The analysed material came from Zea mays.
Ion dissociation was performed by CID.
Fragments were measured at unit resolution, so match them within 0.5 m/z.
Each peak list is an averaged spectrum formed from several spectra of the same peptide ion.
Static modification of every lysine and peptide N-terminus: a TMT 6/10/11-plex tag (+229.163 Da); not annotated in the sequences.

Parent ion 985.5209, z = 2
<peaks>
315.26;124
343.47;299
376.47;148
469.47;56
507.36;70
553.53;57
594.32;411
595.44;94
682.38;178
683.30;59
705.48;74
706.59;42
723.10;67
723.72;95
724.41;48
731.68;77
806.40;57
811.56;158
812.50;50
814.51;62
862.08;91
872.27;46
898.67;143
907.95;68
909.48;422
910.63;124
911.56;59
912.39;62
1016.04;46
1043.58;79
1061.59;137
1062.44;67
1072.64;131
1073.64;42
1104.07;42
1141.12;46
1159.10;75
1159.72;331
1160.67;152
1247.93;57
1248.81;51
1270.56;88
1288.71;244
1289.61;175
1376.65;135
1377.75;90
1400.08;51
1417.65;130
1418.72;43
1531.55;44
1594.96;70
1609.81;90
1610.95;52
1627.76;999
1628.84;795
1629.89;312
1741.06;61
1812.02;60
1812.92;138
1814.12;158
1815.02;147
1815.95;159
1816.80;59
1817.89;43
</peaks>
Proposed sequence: LPLEESYWESMK (0.99)
Modified residues: only the fixed ones
Calculated mass: 1969.0272 Da
Bonds covered: 10 of 11
Order not fixed by the main ion series: P2-L3
Fragment ions: 315.26 = a1+ | 343.47 = b1+ | 376.47 = y1+ | 507.36 = y2+ | 553.53 = b3+ | 594.32 = y3+ | 595.44 = y3+ M+1 | 682.38 = b4+ | 683.30 = b4+ M+1 | 705.48 = y4-H2O+ | 723.72 = y4+ | 811.56 = b5+ | 812.50 = b5+ M+1 | 814.51 = y11++ | 898.67 = b6+ | 909.48 = y5+ | 910.63 = y5+ M+1 | 1043.58 = b7-H2O+ | 1061.59 = b7+ | 1062.44 = b7+ M+1 | 1072.64 = y6+ | 1073.64 = y6+ M+1 | 1159.72 = y7+ | 1160.67 = y7+ M+1 | 1247.93 = b8+ | 1248.81 = b8+ M+1 | 1270.56 = y8-H2O+ | 1288.71 = y8+ | 1289.61 = y8+ M+1 | 1376.65 = b9+ | 1377.75 = b9+ M+1 | 1417.65 = y9+ | 1418.72 = y9+ M+1 | 1594.96 = b11+ | 1609.81 = y11-H2O+ | 1627.76 = y11+ | 1628.84 = y11+ M+1